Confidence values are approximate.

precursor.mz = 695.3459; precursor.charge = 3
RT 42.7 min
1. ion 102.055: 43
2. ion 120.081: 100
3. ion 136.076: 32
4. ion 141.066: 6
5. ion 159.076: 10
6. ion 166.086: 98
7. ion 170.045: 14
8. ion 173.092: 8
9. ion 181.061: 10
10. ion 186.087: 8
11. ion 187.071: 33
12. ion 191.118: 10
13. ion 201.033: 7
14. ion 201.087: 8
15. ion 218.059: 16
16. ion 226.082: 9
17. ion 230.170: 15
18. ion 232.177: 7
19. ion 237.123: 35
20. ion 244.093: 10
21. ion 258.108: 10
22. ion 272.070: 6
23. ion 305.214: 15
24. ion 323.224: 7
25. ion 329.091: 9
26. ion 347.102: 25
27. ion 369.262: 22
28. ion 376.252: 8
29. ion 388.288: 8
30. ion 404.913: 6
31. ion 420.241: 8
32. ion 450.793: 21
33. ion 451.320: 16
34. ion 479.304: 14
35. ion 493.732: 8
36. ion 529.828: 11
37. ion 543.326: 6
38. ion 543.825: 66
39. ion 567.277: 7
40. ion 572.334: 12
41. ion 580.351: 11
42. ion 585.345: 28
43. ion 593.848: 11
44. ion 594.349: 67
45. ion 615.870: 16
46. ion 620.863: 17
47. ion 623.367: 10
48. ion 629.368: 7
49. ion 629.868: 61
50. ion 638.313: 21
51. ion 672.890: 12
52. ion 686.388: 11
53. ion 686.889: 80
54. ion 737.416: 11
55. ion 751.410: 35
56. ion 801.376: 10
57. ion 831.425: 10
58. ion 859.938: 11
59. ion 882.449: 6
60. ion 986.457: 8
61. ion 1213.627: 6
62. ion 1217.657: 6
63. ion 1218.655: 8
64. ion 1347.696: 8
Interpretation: (tmtpro)-K(tmtpro)YGETANEC(cam)GEAF (99%)
Mods: a TMTpro tag on the N-terminus, a TMTpro tag on K1 and carbamidomethylation on C9 | Formula: C78[13C]14H140N18[15N]4O30S | Theoretical neutral mass: 2083.0178 Da | Cleavages seen: 12 of 12 | Protein's organism: Homo sapiens | Measured neutral mass: 2083.016 Da | Termini: one end was not made by the enzyme | Residues whose order the peaks leave open: none
Matched peaks: immonium F at 120.081 | y1 at 166.086 | b7^2+ at 686.889 | b5^2+ at 594.349 | b4^2+ at 543.825 | b6^2+ at 629.868 | immonium E at 102.055 | b8^2+ at 751.410 | y2 at 237.123 | internal GE at 187.071 | immonium Y at 136.076 | b5-H2O^2+ at 585.345 | internal EC(cam)G at 347.102 | b1^2+ at 369.262 | b2^2+ at 450.793 | b6-H2O^2+ at 620.863 | internal C(cam)G at 218.059 | whole tag at 305.214 | b3^2+ at 479.304 | b10^2+ at 859.938 | internal GE-CO at 159.076 | b9^2+ at 831.425 | internal NE at 244.093 | internal GEA at 258.108 | internal EC(cam)G-H2O at 329.091 | internal NE-H2O at 226.082 | internal EA at 201.087 | internal AN at 186.087 | internal TA at 173.092

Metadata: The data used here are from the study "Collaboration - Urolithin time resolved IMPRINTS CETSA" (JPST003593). The biological source of the sample is Homo sapiens. Sample conditions: strain: HEK293; material: cells; fraction: 8. Digestion: trypsin. Data were collected with HCD fragmentation on Q Exactive.